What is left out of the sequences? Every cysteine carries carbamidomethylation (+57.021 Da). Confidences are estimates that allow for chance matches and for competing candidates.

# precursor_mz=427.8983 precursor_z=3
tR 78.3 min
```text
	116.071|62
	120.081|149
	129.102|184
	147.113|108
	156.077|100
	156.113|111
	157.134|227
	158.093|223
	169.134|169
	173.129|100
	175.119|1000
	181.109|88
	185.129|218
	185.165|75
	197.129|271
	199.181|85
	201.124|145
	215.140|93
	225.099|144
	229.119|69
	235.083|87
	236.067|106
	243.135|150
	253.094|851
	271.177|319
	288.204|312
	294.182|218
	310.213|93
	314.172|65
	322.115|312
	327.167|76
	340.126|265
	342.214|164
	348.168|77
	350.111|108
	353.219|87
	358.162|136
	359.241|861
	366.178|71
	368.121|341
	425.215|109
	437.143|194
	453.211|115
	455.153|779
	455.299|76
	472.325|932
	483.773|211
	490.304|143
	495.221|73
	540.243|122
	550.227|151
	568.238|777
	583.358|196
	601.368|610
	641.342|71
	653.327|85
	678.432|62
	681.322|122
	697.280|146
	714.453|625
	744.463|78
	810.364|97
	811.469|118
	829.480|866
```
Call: LSDHDIELALR 0.99
Molecular formula: C55H92N16O19 | Monoisotopic mass: 1280.6725 Da | Precursor error: +0.5 ppm | Bonds covered: 9 of 10 | Taxon: Fusobacterium nucleatum
Fragment assignments:
* 157.13 = int. LA-CO
* 158.09 = y1-NH3
* 173.13 = a2
* 175.12 = y1
* 185.13 = int. LA
* 201.12 = b2
* 215.14 = int. IE-CO
* 225.10 = int. DH-CO
* 229.12 = int. DI
* 243.14 = int. IE
* 253.09 = int. DH
* 271.18 = y2-NH3
* 288.20 = y2
* 314.17 = int. ELA
* 322.12 = int. SDH-H2O
* 340.13 = int. SDH
* 342.21 = y3-NH3
* 358.16 = int. DIE
* 359.24 = y3
* 366.18 = int. HDI
* 368.12 = int. DHD
* 425.22 = a4
* 453.21 = b4
* 455.15 = int. SDHD
* 455.30 = y4-NH3
* 472.33 = y4
* 483.77 = y8²⁺
* 495.22 = int. HDIE
* 540.24 = a5
* 550.23 = b5-H2O
* 568.24 = b5
* 583.36 = y5-H2O
* 601.37 = y5
* 641.34 = p²⁺
* 653.33 = a6
* 681.32 = b6
* 714.45 = y6
* 810.36 = b7
* 811.47 = y7-H2O
* 829.48 = y7

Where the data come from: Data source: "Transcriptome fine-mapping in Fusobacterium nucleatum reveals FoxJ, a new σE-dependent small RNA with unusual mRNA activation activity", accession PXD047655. The sample was taken from Fusobacterium nucleatum subsp. nucleatum ATCC 23726. The sample: strain: ATCC 23726; material: cells; genome: NZ_CP028109.1. Digest: trypsin. The spectra come from Orbitrap Fusion, and fragmentation was by HCD.